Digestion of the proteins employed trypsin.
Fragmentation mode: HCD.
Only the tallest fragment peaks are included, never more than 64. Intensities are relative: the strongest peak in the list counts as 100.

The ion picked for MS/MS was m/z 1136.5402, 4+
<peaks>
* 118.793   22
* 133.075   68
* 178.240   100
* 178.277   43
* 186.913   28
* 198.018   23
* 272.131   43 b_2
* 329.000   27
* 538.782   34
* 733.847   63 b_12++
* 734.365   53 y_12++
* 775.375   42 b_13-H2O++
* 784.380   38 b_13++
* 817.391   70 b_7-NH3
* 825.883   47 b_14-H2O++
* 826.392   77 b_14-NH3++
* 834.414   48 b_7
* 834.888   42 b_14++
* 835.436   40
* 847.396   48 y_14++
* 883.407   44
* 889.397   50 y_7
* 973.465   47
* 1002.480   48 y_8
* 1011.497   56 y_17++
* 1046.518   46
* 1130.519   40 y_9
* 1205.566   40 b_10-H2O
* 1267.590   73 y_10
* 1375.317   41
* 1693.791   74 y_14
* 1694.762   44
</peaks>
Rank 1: RDPQSHLNQFQDTTIYWDYLTLNPESIHQITYMFGDR
Match confidence: 90%
PTMs: none
Precursor error: -0.5 ppm
Explained intensity: 61%
Bonds covered: 12 of 36
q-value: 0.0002
Neutral mass: 4542.132 Da